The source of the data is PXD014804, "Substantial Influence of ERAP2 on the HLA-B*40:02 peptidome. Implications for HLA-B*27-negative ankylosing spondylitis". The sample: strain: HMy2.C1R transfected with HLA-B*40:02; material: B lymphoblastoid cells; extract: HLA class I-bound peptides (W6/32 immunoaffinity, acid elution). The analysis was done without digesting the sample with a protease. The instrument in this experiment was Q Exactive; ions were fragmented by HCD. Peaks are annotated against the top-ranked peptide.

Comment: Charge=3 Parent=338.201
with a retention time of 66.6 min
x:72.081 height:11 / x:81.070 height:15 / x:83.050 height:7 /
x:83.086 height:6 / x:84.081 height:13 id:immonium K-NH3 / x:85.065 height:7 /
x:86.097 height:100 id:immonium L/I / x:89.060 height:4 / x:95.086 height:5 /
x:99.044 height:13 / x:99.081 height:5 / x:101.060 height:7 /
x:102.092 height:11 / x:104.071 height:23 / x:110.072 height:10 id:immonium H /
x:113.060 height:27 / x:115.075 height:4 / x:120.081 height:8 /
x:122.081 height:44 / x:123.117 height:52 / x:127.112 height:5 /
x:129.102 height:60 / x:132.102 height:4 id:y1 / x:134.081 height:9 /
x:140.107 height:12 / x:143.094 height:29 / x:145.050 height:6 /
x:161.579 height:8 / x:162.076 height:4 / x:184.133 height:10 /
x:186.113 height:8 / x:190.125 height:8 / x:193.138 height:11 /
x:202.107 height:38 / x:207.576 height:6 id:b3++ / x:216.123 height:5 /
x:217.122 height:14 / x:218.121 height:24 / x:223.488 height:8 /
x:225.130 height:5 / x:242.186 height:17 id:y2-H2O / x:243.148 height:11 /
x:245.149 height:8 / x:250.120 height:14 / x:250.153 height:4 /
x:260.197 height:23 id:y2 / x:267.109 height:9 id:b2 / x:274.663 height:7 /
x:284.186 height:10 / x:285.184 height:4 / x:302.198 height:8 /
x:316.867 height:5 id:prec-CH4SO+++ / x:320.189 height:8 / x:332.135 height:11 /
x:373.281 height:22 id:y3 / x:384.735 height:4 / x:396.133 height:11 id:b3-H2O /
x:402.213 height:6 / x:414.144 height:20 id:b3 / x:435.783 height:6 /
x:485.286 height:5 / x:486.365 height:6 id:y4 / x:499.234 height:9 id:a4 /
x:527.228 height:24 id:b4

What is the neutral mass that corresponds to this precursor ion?
The calculation (m/z − 1.00728) × 3 returns 1011.581 Da.

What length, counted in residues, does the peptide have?
8 residues long.

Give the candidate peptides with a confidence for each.
HEM(+15.99)IILKL [99%]

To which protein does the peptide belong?
E3 ubiquitin-protein ligase RNF213 (RNF213, Q63HN8), residues 5134 to 5141.

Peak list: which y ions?
y1, y2, y3 and y4.